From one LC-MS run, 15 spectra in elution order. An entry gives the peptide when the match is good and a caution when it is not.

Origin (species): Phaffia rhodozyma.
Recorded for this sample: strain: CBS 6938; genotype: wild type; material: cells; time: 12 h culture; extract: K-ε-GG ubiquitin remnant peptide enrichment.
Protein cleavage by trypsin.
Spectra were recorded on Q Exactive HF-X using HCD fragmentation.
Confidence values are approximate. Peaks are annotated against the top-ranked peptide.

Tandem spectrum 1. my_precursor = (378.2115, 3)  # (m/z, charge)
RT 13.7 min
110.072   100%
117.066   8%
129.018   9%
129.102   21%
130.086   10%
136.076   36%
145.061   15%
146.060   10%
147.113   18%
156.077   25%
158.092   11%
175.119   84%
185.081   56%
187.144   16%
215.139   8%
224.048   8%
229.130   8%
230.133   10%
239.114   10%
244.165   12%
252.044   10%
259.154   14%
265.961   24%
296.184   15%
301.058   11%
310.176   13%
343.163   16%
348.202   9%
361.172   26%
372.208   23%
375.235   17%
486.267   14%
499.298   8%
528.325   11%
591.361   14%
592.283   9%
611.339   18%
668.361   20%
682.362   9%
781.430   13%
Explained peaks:
y(1)	156.077
y(6)	682.362
y(7)	781.430
b(2)	239.114
parent-H2O^3+	372.208
imm(H)	110.072
Best candidate: HTLVVRPSSH [0.55]

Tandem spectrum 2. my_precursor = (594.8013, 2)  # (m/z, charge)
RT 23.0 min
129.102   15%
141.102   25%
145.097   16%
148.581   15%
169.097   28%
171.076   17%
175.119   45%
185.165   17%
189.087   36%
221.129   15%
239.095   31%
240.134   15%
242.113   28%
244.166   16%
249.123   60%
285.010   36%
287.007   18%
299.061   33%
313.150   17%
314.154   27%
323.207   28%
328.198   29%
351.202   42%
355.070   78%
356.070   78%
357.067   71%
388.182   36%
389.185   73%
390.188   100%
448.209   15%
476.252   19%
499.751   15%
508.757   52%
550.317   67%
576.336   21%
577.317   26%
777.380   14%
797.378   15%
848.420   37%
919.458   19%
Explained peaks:
y(4)	476.252
y(7)	777.380
y(8)	848.420
y(9)	919.458
y(10)^2+	508.757
y(1)-H2O	129.102
y(10)-H2O^2+	499.751
a(2)	145.097
Best candidate: TAPAATEAPMTK [0.90]

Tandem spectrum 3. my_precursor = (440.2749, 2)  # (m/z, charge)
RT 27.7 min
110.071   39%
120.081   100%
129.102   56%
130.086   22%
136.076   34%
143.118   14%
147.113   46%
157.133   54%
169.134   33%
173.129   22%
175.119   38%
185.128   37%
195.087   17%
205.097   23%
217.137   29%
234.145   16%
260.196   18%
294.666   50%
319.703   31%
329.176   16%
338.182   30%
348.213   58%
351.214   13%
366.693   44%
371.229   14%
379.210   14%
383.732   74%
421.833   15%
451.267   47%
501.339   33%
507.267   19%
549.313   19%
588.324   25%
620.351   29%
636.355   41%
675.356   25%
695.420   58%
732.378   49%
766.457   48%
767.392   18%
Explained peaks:
y(1)	147.113
y(2)	260.196
y(4)	501.339
y(5)^2+	319.703
y(6)	695.420
y(6)^2+	348.213
y(7)	766.457
y(7)^2+	383.732
b(2)	185.128
b(4)	379.210
b(6)	620.351
y(1)-H2O	129.102
y(1)-NH3	130.086
y(3)-NH3	371.229
a(2)	157.133
a(4)	351.214
GH internal	195.087
imm(H)	110.071
Best candidate: LAGHLQLK [0.99]

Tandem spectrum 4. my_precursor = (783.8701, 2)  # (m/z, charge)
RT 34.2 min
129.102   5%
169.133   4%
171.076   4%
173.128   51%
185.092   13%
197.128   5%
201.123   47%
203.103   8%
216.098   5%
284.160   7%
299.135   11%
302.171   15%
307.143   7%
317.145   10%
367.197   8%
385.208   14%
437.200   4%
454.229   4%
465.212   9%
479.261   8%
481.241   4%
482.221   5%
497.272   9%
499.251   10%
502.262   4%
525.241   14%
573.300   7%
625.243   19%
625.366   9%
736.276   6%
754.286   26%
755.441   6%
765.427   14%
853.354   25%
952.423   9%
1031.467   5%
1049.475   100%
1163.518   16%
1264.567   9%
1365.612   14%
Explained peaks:
y(2)	307.143
y(4)	465.212
y(5)	625.243
y(6)	754.286
y(7)	853.354
y(8)	952.423
y(9)	1049.475
y(9)^2+	525.241
y(10)	1163.518
y(11)	1264.567
y(12)	1365.612
b(2)	201.123
b(3)	302.171
y(1)-H2O	129.102
y(6)-H2O	736.276
y(9)-H2O	1031.467
b(3)-H2O	284.160
b(4)-H2O	385.208
b(5)-H2O	499.251
a(2)	173.128
PV-CO internal	169.133
TT-H2O internal	185.092
PV internal	197.128
TT internal	203.103
TN internal	216.098
TTN-H2O internal	299.135
TTN internal	317.145
Best candidate: TVTTNPVVEC(cam)GTC(cam)K isolated at M+1 [0.99]

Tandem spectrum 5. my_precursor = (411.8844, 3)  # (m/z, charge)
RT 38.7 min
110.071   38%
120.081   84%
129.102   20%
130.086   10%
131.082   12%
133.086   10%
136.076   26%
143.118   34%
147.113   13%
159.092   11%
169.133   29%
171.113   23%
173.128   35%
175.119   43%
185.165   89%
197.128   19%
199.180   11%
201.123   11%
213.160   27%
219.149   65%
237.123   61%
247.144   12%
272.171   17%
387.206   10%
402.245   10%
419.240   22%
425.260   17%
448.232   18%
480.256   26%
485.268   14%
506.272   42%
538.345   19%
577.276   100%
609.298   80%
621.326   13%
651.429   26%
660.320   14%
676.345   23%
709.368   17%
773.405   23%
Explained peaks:
y(1)	175.119
y(5)	660.320
y(6)	773.405
y(6)^2+	387.206
y(8)^2+	485.268
a(2)	237.123
imm(H)	110.071
imm(Y)	136.076
Best candidate: TYPVINHAYR [0.75]

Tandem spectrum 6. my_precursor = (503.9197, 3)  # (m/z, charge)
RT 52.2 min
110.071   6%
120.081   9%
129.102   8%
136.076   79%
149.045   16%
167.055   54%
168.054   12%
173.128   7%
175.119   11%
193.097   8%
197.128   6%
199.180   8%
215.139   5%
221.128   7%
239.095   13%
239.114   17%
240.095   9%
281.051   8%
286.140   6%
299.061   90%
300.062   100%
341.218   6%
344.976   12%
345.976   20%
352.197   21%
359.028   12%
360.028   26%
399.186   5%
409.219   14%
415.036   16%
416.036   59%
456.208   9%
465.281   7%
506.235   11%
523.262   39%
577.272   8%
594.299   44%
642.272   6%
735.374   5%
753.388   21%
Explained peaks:
y(1)	175.119
y(3)	409.219
y(4)	523.262
y(5)	594.299
b(2)	239.114
b(3)	352.197
b(4)	465.281
b(8)	753.388
y(4)-NH3	506.235
y(5)-NH3	577.272
y(7)-NH3^2+	399.186
b(8)-H2O	735.374
imm(H)	110.071
imm(F)	120.081
imm(Y)	136.076
Best candidate: THILSSGGYANSFR [0.99]

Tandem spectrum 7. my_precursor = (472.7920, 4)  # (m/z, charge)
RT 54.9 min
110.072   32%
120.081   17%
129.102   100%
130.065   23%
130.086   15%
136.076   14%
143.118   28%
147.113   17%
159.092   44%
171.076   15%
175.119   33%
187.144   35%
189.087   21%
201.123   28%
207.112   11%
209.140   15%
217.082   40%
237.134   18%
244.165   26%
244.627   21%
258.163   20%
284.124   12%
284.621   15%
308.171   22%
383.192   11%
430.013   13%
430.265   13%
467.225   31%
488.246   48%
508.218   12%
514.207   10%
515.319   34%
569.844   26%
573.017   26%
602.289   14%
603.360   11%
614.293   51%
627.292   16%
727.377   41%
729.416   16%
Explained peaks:
y(1)	147.113
y(5)	515.319
y(5)^2+	258.163
y(11)^2+	569.844
y(16)^3+	573.017
y(16)^4+	430.013
b(3)	308.171
y(1)-H2O	129.102
y(1)-NH3	130.086
y(4)-NH3^2+	201.123
b(6)-H2O	603.360
a(2)	143.118
PGE internal	284.124
PGEV internal	383.192
imm(H)	110.072
y(16)^4+ M+1	430.265
Best candidate: AVHVTIKPGEVIKPGTLK isolated at M+1 [0.90]

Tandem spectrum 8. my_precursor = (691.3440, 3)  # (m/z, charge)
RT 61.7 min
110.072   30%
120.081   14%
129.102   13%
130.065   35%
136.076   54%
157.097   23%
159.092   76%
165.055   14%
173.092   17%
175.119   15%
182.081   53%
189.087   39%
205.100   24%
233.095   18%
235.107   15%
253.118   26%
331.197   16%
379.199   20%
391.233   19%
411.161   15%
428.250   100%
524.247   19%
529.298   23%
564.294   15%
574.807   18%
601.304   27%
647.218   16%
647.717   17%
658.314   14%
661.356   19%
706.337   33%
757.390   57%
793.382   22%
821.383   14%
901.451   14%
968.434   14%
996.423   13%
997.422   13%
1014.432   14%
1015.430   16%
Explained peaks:
y(1)	182.081
y(2)	253.118
y(6)	661.356
b(4)	411.161
b(5)	524.247
b(13)^2+	706.337
y(2)-H2O	235.107
b(17)-H2O^2+	901.451
imm(H)	110.072
imm(Y)	136.076
Best candidate: GDTHLAVEQVSHHPPITAY [0.90]

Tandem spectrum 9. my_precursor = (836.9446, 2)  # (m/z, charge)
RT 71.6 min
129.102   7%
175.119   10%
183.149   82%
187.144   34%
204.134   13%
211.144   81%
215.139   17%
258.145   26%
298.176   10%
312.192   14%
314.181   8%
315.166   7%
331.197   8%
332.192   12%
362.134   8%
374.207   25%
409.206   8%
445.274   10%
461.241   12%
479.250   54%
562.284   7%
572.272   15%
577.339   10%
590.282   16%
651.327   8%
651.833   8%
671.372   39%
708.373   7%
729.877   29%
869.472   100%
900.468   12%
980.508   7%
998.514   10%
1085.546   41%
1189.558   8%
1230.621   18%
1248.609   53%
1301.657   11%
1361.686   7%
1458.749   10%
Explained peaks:
y(1)	175.119
y(5)	577.339
y(8)	900.468
y(12)	1230.621
y(13)	1301.657
y(13)^2+	651.327
b(3)	258.145
b(11)	980.508
y(13)^2+ M+1	651.833
Best candidate: TGVLAGSSVHADAAFLR isolated at M+1 [0.85]

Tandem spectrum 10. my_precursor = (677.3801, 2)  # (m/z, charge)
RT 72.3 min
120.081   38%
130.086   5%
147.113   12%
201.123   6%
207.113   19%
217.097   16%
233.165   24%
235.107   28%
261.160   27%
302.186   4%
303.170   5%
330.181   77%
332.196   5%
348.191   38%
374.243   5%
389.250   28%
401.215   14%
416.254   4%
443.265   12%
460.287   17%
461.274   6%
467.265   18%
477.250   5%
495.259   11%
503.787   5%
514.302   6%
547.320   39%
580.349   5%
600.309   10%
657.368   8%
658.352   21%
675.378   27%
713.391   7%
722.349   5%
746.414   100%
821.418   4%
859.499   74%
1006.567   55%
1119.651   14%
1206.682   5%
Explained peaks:
y(1)	147.113
y(2)	389.250
y(3)	460.287
y(4)	547.320
y(5)	675.378
y(6)	746.414
y(7)	859.499
y(8)	1006.567
y(8)^2+	503.787
y(9)	1119.651
y(10)	1206.682
b(2)	235.107
b(3)	348.191
b(4)	495.259
y(1)-NH3	130.086
y(3)-NH3	443.265
y(5)-H2O	657.368
y(5)-NH3	658.352
b(2)-H2O	217.097
b(3)-H2O	330.181
b(4)-H2O	477.250
a(2)	207.113
a(4)	467.265
SL internal	201.123
LF-CO internal	233.165
LF internal	261.160
FLA internal	332.196
LFL internal	374.243
SAK(gg) internal	401.215
SLFL internal	461.274
imm(F)	120.081
Best candidate: FSLFLAQSAK(gg)K [0.98]

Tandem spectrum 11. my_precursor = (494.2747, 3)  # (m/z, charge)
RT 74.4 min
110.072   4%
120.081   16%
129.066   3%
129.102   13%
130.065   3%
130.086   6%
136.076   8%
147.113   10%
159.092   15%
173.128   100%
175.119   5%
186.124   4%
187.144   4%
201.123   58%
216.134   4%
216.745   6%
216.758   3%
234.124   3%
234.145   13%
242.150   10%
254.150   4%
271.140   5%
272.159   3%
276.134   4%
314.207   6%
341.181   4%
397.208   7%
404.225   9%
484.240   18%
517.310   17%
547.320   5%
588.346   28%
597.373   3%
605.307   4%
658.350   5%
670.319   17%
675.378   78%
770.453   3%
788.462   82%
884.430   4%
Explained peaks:
y(1)	147.113
y(2)	234.145
y(3)	397.208
y(4)	484.240
y(5)	670.319
b(2)	129.066
b(3)	242.150
b(5)	597.373
y(1)-H2O	129.102
y(1)-NH3	130.086
y(2)-H2O	216.134
b(11)-H2O^2+	658.350
imm(Y)	136.076
imm(W)	159.092
Best candidate: AGLLK(gg)NVWSYSK isolated at M+1 [0.90]

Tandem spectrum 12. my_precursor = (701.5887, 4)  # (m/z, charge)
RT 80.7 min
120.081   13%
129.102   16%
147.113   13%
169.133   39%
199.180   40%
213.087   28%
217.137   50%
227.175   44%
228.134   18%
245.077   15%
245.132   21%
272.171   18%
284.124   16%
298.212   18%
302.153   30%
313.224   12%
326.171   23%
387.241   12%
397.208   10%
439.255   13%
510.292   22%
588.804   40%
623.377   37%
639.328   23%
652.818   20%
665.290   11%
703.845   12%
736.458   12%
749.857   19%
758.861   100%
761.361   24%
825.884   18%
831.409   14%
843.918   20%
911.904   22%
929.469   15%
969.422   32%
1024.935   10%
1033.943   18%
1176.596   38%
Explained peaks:
y(1)	147.113
y(8)	1176.596
y(8)^2+	588.804
y(9)^2+	639.328
y(10)^2+	703.845
y(11)^2+	761.361
y(12)^2+	825.884
y(14)^2+	911.904
y(15)^2+	969.422
y(16)^2+	1033.943
b(2)	227.175
b(3)	298.212
b(5)	510.292
b(6)	623.377
b(7)	736.458
y(1)-H2O	129.102
y(16)-H2O^2+	1024.935
a(2)	199.180
PD internal	213.087
ED internal	245.077
APD internal	284.124
PDL internal	326.171
LAPD internal	397.208
PDLL internal	439.255
imm(F)	120.081
Best candidate: LLAPDLLEDGDEDETPEEK(gg)EFRK isolated at M+1 [0.99]

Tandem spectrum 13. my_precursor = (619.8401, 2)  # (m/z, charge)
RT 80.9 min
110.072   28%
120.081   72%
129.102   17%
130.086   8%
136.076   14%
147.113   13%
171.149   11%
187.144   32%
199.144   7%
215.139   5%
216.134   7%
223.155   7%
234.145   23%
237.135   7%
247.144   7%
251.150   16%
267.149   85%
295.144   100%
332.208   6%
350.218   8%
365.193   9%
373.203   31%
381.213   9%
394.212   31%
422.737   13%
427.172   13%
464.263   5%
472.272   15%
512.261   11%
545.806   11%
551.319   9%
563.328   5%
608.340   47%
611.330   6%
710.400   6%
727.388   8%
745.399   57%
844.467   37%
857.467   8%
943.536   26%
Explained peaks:
y(1)	147.113
y(2)	234.145
y(3)	381.213
y(5)	551.319
y(6)	608.340
y(7)	745.399
y(7)^2+	373.203
y(8)	844.467
y(8)^2+	422.737
y(9)	943.536
y(9)^2+	472.272
y(10)^2+	545.806
b(2)	295.144
b(3)	394.212
b(8)	857.467
y(1)-H2O	129.102
y(1)-NH3	130.086
y(2)-H2O	216.134
y(7)-H2O	727.388
a(2)	267.149
VV-CO internal	171.149
VV internal	199.144
VH internal	237.135
FV internal	247.144
HGGL internal	365.193
imm(H)	110.072
imm(F)	120.081
Best candidate: FFVVHGGLFSK isolated at M+1 [0.99]

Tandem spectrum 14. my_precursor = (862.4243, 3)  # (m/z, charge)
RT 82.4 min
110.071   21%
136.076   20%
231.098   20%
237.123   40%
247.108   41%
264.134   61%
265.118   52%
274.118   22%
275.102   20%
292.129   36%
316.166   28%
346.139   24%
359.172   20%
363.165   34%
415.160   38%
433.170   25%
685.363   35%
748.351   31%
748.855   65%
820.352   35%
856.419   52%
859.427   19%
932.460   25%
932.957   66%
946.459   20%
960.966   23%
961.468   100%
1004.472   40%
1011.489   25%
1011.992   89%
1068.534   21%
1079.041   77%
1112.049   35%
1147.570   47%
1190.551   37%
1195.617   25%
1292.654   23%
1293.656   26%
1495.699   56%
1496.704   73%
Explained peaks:
y(6)	820.352
y(8)	1004.472
y(9)	1190.551
y(12)	1495.699
y(12)^2+	748.351
y(16)^2+	932.460
y(17)^2+	960.966
y(18)^2+	1011.489
b(2)	292.129
b(3)	363.165
b(2)-H2O	274.118
b(2)-NH3	275.102
b(3)-NH3	346.139
b(4)-NH3	433.170
a(2)	264.134
parent-NH3^3+	856.419
imm(H)	110.071
imm(Y)	136.076
y(12)^2+ M+1	748.855
y(16)^2+ M+1	932.957
y(17)^2+ M+1	961.468
y(18)^2+ M+1	1011.992
y(12) M+1	1496.704
Best candidate: QYASLTGPSALPAHWALGYHQC(cam)R isolated at M+1 [0.90]

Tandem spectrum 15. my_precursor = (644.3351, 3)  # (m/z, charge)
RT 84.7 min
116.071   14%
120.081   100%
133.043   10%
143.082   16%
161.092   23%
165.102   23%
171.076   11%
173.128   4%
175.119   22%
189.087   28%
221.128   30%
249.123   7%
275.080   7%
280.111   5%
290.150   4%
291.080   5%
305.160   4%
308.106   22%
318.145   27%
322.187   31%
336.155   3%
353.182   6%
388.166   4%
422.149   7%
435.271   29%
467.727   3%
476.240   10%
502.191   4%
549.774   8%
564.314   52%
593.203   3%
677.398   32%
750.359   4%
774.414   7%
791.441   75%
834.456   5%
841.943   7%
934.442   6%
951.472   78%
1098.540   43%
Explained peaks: none made
Best candidate: not identified